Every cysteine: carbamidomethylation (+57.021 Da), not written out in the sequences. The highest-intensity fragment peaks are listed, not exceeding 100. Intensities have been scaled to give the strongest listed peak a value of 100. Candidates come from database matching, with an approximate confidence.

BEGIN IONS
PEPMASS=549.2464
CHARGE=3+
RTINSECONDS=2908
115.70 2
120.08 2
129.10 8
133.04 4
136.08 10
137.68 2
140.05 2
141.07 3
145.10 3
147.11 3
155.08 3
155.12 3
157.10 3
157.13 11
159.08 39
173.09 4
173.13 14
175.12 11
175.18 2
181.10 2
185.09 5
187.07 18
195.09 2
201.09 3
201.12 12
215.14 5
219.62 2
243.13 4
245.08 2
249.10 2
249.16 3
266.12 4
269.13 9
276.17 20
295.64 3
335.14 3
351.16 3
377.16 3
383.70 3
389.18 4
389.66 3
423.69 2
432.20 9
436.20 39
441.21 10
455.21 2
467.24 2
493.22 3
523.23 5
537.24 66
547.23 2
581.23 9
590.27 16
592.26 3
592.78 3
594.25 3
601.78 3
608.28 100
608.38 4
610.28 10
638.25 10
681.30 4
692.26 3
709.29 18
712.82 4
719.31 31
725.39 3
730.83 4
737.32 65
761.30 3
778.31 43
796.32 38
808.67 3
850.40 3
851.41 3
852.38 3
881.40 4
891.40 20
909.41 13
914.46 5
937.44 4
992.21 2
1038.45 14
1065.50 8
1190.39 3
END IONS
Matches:
#1 DAEQHGASLEATCTR, 99%
Matched intensity: 79% | Species: Nematostella vectensis | Neutral mass: 1644.717 Da | Order taken from the database: D1-A2, E3-Q4
Fragment matches:
imm. C(cam) 133.04
internal-AT-CO 145.10
internal-AT-H2O 155.08
a2 159.08
internal-AT 173.09
internal-SL-CO 173.13
y1 175.12
b2 187.07
internal-HG 195.09
internal-AE 201.09
internal-SL 201.12
internal-LE-CO 215.14
internal-LE 243.13
internal-QH 266.12
y4^2 269.13
y2 276.17
y5-H2O^2 295.64
b8-H2O^2 389.66
y3 436.20
b9^2 455.21
y4 537.24
b5 581.23
y5-H2O 590.27
y11-H2O^2 592.78
y11^2 601.78
y5 608.28
b6 638.25
b7-NH3 692.26
b7 709.29
y6-H2O 719.31
y6 737.32
b8-H2O 778.31
b8 796.32
y7 850.40
b9-H2O 891.40
b9 909.41
y8 937.44
b10 1038.45
y10 1065.50

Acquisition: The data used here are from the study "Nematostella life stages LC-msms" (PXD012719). This sample is of Nematostella vectensis origin. The digest was prepared with trypsin. Instrument used: Q Exactive. Fragmentation used: HCD.